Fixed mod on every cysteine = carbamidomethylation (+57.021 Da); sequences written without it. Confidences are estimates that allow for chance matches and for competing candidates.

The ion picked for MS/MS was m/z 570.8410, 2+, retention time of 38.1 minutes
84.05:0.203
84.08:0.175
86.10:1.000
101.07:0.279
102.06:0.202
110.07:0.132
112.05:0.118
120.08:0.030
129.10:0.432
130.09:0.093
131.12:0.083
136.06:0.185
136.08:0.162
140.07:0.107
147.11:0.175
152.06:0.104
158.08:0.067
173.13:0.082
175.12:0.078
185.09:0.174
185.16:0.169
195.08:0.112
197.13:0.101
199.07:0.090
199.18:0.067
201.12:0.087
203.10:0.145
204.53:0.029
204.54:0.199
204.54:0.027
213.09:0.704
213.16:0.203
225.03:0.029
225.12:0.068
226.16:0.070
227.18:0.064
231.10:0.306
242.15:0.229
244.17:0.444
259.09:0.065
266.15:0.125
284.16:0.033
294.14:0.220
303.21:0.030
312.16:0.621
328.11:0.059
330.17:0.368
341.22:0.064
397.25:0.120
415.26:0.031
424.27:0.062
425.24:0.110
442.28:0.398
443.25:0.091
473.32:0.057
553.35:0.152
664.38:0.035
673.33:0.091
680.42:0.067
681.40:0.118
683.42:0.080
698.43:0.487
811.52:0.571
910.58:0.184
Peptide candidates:
1) ETVLQPGLRK, 99%
Modified residues: none; Elemental formula: C50H89N15O15; Theoretical neutral mass: 1139.6663 Da; Error: +1.0 ppm; Explained intensity: 66%; Bonds covered: 6 of 9; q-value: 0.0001; Precursor neutral mass: 1139.667 Da
Assigned peaks: 86.10 = L/I immonium, 213.09 = b2-H2O, 312.16 = b3-H2O, 811.52 = y7, 698.43 = y6, 129.10 = y1-H2O, 330.17 = b3, 231.10 = b2, 101.07 = Q immonium, 242.15 = LQ internal, 84.05 = E-H2O immonium, 213.16 = VL internal, 102.06 = a1, 910.58 = y8, 147.11 = y1, 84.08 = K-NH3 immonium, 185.16 = VL-CO internal, 553.35 = y5-NH3, 203.10 = a2, 681.40 = y6-NH3, 425.24 = b4-H2O, 130.09 = y1-NH3, 443.25 = b4, 201.12 = TV internal, 173.13 = TV-CO internal, 341.22 = VLQ internal, 424.27 = PGLR internal, 473.32 = y4, 415.26 = a4, 303.21 = y2

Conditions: Cleaved with trypsin. Mass spectrometer used: Q Exactive.